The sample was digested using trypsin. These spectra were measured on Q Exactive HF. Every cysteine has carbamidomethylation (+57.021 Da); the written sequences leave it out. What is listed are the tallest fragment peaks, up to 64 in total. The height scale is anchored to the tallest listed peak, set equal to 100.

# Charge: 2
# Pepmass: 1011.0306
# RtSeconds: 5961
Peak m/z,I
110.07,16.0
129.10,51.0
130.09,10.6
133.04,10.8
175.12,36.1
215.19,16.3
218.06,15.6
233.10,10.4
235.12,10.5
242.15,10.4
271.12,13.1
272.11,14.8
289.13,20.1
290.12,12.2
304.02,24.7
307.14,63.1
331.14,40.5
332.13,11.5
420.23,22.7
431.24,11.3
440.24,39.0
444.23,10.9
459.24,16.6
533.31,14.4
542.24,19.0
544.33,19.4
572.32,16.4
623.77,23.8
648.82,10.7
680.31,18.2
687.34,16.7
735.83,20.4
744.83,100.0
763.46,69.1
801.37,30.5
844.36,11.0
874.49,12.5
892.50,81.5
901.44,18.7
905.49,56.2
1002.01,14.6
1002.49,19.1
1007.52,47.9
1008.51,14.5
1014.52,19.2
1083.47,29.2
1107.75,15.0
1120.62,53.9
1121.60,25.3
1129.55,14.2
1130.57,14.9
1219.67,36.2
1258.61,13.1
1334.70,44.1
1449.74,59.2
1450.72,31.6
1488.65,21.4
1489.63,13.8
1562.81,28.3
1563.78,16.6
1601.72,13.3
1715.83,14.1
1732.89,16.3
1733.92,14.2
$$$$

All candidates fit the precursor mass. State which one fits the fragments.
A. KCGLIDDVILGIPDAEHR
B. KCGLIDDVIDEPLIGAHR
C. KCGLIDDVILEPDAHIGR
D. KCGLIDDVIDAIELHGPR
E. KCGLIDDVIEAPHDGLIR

Best fit: B

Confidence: 0.99
Labelled peaks: 110.07 is imm(H), 133.04 is imm(C(cam)), 175.12 is y(1), 218.06 is int CG, 242.15 is int IGA, 271.12 is b(2)-H2O, 272.11 is b(2)-NH3, 289.13 is b(2), 331.14 is int CGL, 431.24 is a(4), 440.24 is y(4), 459.24 is b(4), 544.33 is a(5), 572.32 is b(5), 687.34 is b(6), 763.46 is y(7), 874.49 is y(8)-H2O, 892.50 is y(8), 901.44 is b(8), 1002.01 is precursor-H2O++, 1007.52 is y(9), 1014.52 is b(9), 1120.62 is y(10), 1129.55 is b(10), 1130.57 is b(10) M+1, 1219.67 is y(11), 1258.61 is b(11), 1334.70 is y(12), 1449.74 is y(13), 1450.72 is b(13)-H2O, 1562.81 is y(14), 1563.78 is b(14)-H2O, 1732.89 is y(16)